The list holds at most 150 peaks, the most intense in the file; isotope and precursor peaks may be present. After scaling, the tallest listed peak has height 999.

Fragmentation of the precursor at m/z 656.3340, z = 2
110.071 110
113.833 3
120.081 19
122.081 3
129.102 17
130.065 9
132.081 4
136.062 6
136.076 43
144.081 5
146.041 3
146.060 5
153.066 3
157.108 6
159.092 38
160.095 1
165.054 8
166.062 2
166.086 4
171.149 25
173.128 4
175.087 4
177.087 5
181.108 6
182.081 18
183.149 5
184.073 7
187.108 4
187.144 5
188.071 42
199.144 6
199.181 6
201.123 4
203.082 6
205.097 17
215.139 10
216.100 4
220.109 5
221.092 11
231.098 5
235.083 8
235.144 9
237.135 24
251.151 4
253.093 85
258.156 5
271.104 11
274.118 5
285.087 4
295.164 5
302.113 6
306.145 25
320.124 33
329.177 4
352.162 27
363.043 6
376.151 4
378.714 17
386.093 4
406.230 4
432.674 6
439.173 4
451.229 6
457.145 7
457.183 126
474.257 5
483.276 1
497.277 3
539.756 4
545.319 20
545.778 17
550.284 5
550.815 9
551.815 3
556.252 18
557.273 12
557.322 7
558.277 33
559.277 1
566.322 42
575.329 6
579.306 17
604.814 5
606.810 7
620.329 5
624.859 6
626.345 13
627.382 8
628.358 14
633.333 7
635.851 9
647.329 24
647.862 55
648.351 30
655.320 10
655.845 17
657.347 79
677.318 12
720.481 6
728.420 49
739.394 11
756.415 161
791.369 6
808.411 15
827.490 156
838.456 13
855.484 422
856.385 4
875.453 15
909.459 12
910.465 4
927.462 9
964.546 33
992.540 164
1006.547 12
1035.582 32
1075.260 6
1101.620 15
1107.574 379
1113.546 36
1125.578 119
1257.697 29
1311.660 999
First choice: RTWNVVVHDW
Confidence in the match: very strong
Modifications: none
Mass error: +1.1 ppm
Explained intensity: 73%
Bonds covered: 7 of 9
Precursor neutral mass: 1310.653 Da
Residues whose order the peaks leave open: R1-T2, W3-N4
Annotated peaks: 110.071 is H immonium | 159.092 is W immonium | 160.095 is W immonium M+1 | 171.149 is int(VV-CO) | 199.144 is int(VV) | 205.097 is y1 | 237.135 is int(VH) | 253.093 is int(HD) | 258.156 is b2 | 302.113 is y2-H2O | 320.124 is y2 | 329.177 is b5^2 | 352.162 is int(VHD) | 378.714 is b6^2 | 439.173 is y3-H2O | 451.229 is int(VVHD) | 457.183 is y3 | 545.778 is b9-NH3^2 | 556.252 is y4 | 558.277 is b4 | 559.277 is b4 M+1 | 647.329 is parent-H2O^2 | 728.420 is a6 | 739.394 is b6-NH3 | 756.415 is b6 | 827.490 is a7 | 838.456 is b7-NH3 | 855.484 is b7 | 964.546 is a8 | 992.540 is b8 | 1107.574 is b9 | 1311.660 is parent

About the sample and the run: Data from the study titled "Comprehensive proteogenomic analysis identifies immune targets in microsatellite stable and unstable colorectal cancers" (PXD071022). organism=Homo sapiens. Experimental condition: material: primary tumor tissue (colon); clinical group: colorectal adenocarcinoma; extract: HLA class I peptides (W6/32 immunoprecipitation). The peptides were not produced by a protease digestion step. MS/MS acquired on Orbitrap Ascend.